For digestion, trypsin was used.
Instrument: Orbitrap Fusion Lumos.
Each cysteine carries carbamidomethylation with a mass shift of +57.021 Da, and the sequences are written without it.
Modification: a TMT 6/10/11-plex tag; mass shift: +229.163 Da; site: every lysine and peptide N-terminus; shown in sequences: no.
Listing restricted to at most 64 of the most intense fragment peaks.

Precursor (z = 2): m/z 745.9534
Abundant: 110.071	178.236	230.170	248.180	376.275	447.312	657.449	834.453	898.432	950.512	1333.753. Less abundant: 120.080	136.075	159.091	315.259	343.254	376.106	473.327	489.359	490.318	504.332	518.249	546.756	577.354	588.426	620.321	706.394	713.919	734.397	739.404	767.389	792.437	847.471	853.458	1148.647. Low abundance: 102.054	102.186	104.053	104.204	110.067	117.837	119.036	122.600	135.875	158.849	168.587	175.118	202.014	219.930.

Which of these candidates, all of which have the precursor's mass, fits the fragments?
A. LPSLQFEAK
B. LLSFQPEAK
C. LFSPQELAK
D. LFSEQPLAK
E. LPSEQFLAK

LFSEQPLAK, choice D. How many b and y ions does each candidate match? 4 for A, 4 for B, 6 for C, 9 for D and 4 for E.

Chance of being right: 99%
Peak identities: {"E immonium": 102.054, "F immonium": 120.080, "intact tag": 230.170, "a1": 315.259, "b1": 343.254, "y1": 376.275, "y2": 447.312, "b2": 490.318, "b3": 577.354, "y4": 657.449, "b4": 706.394, "b5": 834.453, "y8": 1148.647}